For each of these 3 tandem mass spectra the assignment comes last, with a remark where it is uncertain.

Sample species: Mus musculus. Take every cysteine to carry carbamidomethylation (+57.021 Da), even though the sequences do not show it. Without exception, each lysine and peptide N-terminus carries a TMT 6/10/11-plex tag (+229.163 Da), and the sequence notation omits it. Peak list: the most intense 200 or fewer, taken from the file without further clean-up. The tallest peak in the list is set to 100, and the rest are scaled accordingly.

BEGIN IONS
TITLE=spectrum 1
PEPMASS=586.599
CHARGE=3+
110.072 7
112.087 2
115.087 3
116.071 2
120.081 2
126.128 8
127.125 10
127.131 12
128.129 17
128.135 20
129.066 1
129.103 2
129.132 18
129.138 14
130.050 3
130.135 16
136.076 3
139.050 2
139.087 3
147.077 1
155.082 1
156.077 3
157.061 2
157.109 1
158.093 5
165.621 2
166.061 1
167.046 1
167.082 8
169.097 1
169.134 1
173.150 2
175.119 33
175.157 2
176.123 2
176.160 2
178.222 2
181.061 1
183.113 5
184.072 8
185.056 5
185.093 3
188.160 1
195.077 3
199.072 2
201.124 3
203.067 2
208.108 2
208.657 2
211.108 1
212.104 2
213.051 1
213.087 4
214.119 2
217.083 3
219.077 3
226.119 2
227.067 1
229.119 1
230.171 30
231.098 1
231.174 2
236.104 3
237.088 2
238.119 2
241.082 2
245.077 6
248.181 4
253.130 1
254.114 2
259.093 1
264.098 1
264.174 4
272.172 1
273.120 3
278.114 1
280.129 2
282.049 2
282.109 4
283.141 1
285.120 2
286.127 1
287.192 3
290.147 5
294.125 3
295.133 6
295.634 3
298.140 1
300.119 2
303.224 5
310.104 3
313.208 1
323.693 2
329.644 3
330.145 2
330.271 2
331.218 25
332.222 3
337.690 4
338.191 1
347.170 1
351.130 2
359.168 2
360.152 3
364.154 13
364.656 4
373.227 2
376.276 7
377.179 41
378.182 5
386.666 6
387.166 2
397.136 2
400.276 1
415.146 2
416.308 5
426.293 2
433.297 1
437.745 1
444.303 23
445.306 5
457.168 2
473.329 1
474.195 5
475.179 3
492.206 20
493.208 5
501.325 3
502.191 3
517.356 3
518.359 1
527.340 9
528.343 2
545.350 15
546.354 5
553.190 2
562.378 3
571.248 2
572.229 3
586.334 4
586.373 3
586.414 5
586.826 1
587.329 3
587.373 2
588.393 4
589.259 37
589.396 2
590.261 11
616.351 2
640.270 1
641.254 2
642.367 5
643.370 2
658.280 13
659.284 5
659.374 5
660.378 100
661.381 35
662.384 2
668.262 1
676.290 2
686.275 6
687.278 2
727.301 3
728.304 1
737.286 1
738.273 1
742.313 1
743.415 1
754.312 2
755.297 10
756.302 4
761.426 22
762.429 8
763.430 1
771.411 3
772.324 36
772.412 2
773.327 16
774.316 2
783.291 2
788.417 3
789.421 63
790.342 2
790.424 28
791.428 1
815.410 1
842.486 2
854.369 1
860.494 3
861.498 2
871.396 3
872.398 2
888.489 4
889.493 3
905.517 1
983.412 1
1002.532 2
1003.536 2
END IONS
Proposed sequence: TLTDEVNS(+79.97)PDSDR (prob. 99%)
Modified residues: phosphorylation on S8
Source protein: SWI/SNF complex subunit SMARCC2 (Smarcc2, Q6PDG5)
Location: 276-288
Protein's organism: Mus musculus
Peak identities: y1 (175.119); y2 (290.147); y3 (377.179); y4 (492.206); y5 (589.259); y5^2 (295.133); b1 (331.218); b2 (444.303); b3 (545.350); b4 (660.378); b5 (789.421); b6 (888.489); b7 (1002.532); y1-H2O (157.109); y1-NH3 (158.093); y2-NH3 (273.120); y3-H2O (359.168); y3-NH3 (360.152); y4-H2O (474.195); y4-NH3 (475.179); y5-H2O (571.248); y5-NH3 (572.229); y5-H2O^2 (286.127); y6-H3PO4 (658.280); y6-H3PO4^2 (329.644); y7-H3PO4 (772.324); y7-H3PO4^2 (386.666); y8-H3PO4 (871.396); b2-H2O (426.293); b3-H2O (527.340); b4-H2O (642.367); b5-H2O (771.411); a1 (303.224); a2 (416.308); a3 (517.356); a5 (761.426); a6 (860.494); internal DS-H2O (185.056); internal PD-CO (185.093); internal TD-H2O (199.072); internal EV-CO (201.124); internal DS (203.067); internal EV-H2O (211.108); internal PD (213.087); internal VN (214.119); internal TD (217.083); internal DE-H2O (227.067); internal EV (229.119); internal DE (245.077); internal NS(+79.97) (282.049); internal PDS-H2O (282.109); internal PDS (300.119); internal PDSD (415.146); imm. R-NH3 (112.087); tag ion (230.171); reporter (126.128); reporter (127.125); reporter (127.131); reporter (128.129); reporter (128.135); reporter (129.132); reporter (129.138); reporter (130.135); y1 isotope (176.123); tag ion isotope (231.174); y5^2 isotope (295.634); y6-H3PO4^2 isotope (330.145); b1 isotope (332.222); y3 isotope (378.182); y7-H3PO4^2 isotope (387.166); b2 isotope (445.306); y4 isotope (493.208); a3 isotope (518.359); b3-H2O isotope (528.343); b3 isotope (546.354); y5 isotope (590.261); b4-H2O isotope (643.370); y6-H3PO4 isotope (659.284); b4 isotope (661.381); b4 2nd isotope (662.384); a5 isotope (762.429); a5 2nd isotope (763.430); b5-H2O isotope (772.412); y7-H3PO4 isotope (773.327); b5 isotope (790.424); b5 2nd isotope (791.428); a6 isotope (861.498); y8-H3PO4 isotope (872.398); b6 isotope (889.493); b7 isotope (1003.536)

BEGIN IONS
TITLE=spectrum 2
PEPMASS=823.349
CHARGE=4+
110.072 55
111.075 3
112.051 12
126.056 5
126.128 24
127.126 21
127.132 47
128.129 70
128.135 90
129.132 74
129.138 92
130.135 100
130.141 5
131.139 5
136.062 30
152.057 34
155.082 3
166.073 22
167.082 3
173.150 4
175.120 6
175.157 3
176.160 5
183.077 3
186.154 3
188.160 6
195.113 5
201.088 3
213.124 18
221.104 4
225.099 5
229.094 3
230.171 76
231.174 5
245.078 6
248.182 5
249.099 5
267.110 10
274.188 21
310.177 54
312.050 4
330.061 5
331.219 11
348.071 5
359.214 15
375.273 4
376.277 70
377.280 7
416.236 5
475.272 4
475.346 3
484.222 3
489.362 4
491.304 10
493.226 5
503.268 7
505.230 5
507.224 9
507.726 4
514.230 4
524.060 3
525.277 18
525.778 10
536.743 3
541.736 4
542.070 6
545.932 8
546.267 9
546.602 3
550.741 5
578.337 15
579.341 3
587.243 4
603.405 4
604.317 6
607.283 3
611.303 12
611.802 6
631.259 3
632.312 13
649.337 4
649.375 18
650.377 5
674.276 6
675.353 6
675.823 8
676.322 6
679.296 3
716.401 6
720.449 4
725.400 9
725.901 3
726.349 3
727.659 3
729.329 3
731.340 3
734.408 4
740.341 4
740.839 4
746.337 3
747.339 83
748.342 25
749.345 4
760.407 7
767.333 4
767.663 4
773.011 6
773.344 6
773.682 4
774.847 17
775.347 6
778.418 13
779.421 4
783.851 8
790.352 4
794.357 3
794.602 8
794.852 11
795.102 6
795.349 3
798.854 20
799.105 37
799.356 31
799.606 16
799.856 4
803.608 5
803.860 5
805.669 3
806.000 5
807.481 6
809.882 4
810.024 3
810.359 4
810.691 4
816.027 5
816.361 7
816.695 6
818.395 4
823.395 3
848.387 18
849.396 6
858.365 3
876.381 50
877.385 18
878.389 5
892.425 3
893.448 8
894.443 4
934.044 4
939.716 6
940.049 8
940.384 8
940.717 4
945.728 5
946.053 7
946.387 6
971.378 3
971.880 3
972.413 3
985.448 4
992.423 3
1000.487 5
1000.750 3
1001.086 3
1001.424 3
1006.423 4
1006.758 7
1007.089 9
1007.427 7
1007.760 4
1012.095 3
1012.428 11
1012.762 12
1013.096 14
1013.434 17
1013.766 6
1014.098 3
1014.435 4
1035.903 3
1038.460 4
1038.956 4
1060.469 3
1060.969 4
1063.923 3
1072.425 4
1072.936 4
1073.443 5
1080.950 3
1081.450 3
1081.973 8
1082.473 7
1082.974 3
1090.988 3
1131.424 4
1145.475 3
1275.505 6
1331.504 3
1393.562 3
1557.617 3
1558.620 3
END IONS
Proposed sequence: EGSEDEHS(+79.97)GSESDREEGDRDEASDK (prob. 35%); EGSEDEHSGS(+79.97)ESDREEGDRDEASDK (prob. 35%); EGSEDEHSGSES(+79.97)DREEGDRDEASDK (prob. 25%)
Too few site-determining ions to place the modification firmly.
Source protein: RNA polymerase II-associated factor 1 homolog (Paf1, Q8K2T8)
Location: 407-431
Protein's organism: Mus musculus
Peak identities under the best match: y1 (376.277); y2 (491.304); y3 (578.337); y4 (649.375); y5 (778.418); y6 (893.448); y7^2 (525.277); y9^2 (611.303); y10^2 (675.823); y11^2 (740.341); y12^2 (818.395); y12^3 (545.932); y19^3 (805.669); b1 (359.214); b2 (416.236); b3 (503.268); b4 (632.312); b5 (747.339); b6 (876.381); b7^2 (507.224); y5-H2O (760.407); y11-H2O^2 (731.340); y12-NH3^2 (809.882); b5-H2O (729.329); b6-H2O (858.365); b8-H3PO4^2 (541.736); b13-H3PO4 (1557.617); b18-H3PO4^2 (1072.425); a1 (331.219); a3 (475.272); a4 (604.317); a6 (848.387); prec-H3PO4^4 (798.854); internal EA-H2O (183.077); internal EA (201.088); internal ED (245.078); internal EH-H2O (249.099); internal EH (267.110); imm. H (110.072); tag ion (230.171); reporter (126.128); reporter (127.126); reporter (127.132); reporter (128.129); reporter (128.135); reporter (129.132); reporter (129.138); reporter (130.135); reporter (130.141); reporter (131.139); imm. H isotope (111.075); tag ion isotope (231.174); y1 isotope (377.280); b7^2 isotope (507.726); y7^2 isotope (525.778); y12^3 isotope (546.267); y12^3 2nd isotope (546.602); y3 isotope (579.341); y9^2 isotope (611.802); y4 isotope (650.377); y10^2 isotope (676.322); y11^2 isotope (740.839); b5 isotope (748.342); b5 2nd isotope (749.345); y5 isotope (779.421); prec-H3PO4^4 isotope (799.105); prec-H3PO4^4 2nd isotope (799.356); prec-H3PO4^4 3rd isotope (799.606); y19^3 isotope (806.000); a6 isotope (849.396); b6 isotope (877.385); b6 2nd isotope (878.389); y6 isotope (894.443); b18-H3PO4^2 isotope (1072.936); b18-H3PO4^2 2nd isotope (1073.443); b13-H3PO4 isotope (1558.620)

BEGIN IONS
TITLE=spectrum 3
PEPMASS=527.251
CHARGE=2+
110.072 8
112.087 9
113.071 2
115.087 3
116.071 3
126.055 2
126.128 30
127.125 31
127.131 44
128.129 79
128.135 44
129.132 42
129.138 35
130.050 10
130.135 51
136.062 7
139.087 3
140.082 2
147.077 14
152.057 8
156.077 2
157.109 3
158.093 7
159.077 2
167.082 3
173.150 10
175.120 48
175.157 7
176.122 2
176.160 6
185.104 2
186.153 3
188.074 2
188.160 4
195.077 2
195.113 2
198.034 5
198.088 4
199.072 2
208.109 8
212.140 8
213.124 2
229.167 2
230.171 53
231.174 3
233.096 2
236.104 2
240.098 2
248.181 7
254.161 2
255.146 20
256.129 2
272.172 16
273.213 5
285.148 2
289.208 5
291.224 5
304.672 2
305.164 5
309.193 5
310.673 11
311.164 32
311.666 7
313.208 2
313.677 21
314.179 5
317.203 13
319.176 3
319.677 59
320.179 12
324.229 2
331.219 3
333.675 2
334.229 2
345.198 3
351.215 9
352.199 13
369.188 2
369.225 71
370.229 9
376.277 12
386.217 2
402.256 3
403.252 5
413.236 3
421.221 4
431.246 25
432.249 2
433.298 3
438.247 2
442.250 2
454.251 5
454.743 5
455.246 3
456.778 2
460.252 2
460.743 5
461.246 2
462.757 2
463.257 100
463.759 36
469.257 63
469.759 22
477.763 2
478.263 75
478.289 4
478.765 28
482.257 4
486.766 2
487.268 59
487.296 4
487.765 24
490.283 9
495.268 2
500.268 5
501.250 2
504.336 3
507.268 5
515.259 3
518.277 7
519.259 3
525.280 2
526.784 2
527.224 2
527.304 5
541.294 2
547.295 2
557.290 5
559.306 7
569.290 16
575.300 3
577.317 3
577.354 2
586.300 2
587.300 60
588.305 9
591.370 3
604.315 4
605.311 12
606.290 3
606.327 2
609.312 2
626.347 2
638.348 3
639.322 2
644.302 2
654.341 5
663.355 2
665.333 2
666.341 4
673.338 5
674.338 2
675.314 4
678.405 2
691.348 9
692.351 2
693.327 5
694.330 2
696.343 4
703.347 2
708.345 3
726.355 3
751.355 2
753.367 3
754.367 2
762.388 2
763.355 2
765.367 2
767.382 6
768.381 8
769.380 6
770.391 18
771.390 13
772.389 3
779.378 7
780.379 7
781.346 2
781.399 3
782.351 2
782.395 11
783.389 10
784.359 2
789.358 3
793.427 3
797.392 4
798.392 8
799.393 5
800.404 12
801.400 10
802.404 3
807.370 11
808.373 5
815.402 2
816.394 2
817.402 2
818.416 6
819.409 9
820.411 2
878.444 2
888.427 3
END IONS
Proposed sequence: SNSS(+79.97)PPR (prob. 98%)
Modified residues: phosphorylation on S4
Source protein: E3 ubiquitin-protein ligase RBBP6 (Rbbp6, P97868)
Location: 1532-1538
Protein's organism: Mus musculus
Peak identities: y1 (175.120); y2 (272.172); y3 (369.225); b1 (317.203); b2 (431.246); b3 (518.277); y1-H2O (157.109); y1-NH3 (158.093); y2-H2O (254.161); y2-NH3 (255.146); y3-H2O (351.215); y3-NH3 (352.199); y4-H3PO4 (438.247); y5-H3PO4 (525.280); y6-H3PO4 (639.322); b2-H2O (413.236); b3-H2O (500.268); b3-NH3 (501.250); b4-H3PO4 (587.300); b6-H3PO4 (781.399); a1 (289.208); a2 (403.252); a3 (490.283); prec-H3PO4^2 (478.263); imm. R-NH3 (112.087); tag ion (230.171); reporter (126.128); reporter (127.125); reporter (127.131); reporter (128.129); reporter (128.135); reporter (129.132); reporter (129.138); reporter (130.135); y1 isotope (176.122); tag ion isotope (231.174); y3 isotope (370.229); b2 isotope (432.249); prec-H3PO4^2 isotope (478.765); b4-H3PO4 isotope (588.305)